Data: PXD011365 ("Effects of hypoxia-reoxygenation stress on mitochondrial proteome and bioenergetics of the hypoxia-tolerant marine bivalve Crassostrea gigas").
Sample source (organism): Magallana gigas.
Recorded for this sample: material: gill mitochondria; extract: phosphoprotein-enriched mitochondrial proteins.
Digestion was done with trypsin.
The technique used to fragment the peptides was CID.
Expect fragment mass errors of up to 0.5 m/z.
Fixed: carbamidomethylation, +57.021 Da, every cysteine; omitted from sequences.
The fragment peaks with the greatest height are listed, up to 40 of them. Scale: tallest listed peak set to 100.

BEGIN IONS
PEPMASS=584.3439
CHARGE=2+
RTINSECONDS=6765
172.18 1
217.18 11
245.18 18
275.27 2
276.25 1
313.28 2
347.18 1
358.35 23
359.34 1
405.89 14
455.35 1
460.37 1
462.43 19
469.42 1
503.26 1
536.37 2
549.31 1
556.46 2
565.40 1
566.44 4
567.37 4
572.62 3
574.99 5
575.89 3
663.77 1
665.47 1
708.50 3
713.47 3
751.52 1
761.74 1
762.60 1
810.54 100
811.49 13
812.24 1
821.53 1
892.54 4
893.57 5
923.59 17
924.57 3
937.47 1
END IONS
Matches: {"MLLPPILDQK": 0.99}
Elemental formula: C54H94N12O14S; Calculated monoisotopic mass: 1166.6733 Da; Share of listed intensity explained: 82%; Bonds covered: 5 of 9; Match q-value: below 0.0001; Precursor neutral mass: 1166.673 Da
Peak identities: 275.27 is y2 | 713.47 is y6 | 810.54 is y7 | 405.89 is y7++ | 923.59 is y8 | 462.43 is y8++ | 245.18 is b2 | 358.35 is b3 | 665.47 is b6 | 893.57 is b8 | 217.18 is a2 | 359.34 is b3 13C | 811.49 is y7 13C | 924.57 is y8 13C